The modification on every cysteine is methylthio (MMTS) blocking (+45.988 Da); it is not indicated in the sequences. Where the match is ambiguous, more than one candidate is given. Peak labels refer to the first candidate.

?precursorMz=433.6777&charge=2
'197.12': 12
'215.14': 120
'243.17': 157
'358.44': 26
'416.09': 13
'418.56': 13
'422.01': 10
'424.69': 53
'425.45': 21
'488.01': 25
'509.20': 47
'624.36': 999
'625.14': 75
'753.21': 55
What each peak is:
624.36,y5
243.17,b2
215.14,a2
753.21,y6
424.69,prec-H2O^2
509.20,y4
Leading candidate: LEDCNAR, 99%
Modified residues: only the fixed ones
Elemental formula: C32H55N11O13S2
Theoretical neutral mass: 865.3422 Da
Precursor error: -1.6 ppm
Bonds covered: 3 of 6
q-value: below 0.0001
From protein: Cytochrome b-c1 complex subunit 6 (BEMITA_LOCUS12698, A0A9P0AJH9)
Species: Bemisia tabaci
Neutral mass: 865.341 Da

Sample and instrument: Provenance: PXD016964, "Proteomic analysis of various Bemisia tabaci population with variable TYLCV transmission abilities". The sample under study is from Bemisia tabaci. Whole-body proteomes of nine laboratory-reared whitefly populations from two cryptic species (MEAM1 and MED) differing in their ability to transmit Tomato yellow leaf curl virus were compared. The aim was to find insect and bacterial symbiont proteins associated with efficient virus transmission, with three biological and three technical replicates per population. The proteins were cleaved with trypsin. Data acquired on LTQ Orbitrap Velos. Expect fragment mass errors of up to 0.5 m/z.